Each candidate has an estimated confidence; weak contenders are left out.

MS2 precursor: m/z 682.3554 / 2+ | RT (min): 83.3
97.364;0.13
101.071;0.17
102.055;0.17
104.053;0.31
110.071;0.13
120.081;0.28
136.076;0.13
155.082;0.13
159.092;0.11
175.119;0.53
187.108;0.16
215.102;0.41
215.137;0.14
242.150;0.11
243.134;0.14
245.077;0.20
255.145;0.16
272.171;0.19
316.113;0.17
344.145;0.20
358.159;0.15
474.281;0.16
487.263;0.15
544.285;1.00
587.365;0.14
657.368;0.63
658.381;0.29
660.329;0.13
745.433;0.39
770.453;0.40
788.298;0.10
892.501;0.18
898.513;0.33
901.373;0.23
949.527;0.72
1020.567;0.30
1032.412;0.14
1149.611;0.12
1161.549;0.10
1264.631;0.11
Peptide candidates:
* VDEAGFSAIWLR: 99%
PTMs: none | Calculated mass: 1362.6932 Da | Matched intensity: 43% | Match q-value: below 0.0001 | Protein match: Luciferase family protein (Pden_0230, A1AYK0) | Residues: 78-89 | Species: Paracoccus denitrificans | Observed mass: 1362.696 Da | Residues the ladder does not order: S7-A8, W10-L11
Labelled peaks:
102.06  Imm-E
120.08  Imm-F
159.09  Imm-W
175.12  y1
187.11  a2
215.10  b2
316.11  internal DEA
344.15  b3
474.28  y3
587.37  y4
745.43  y6
892.50  y7
949.53  y8
1020.57  y9
1149.61  y10
1264.63  y11
Probably mixed in: IEDIDDAEMIQLIGTNPR, 3+, precursor 681.67. Ions: b2 243.13, y2 272.17, b3 358.16, y4 487.26, y5 544.29, y6 657.37, y7 770.45, y8 898.51, b8 901.37, b9 1032.41

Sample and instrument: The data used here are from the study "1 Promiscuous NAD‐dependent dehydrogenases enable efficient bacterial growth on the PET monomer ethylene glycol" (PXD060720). The biological source of the sample is Paracoccus denitrificans SD1. Sample conditions: material: cells. The digestion used trypsin. Recorded with HCD fragmentation (instrument: Orbitrap Exploris 480).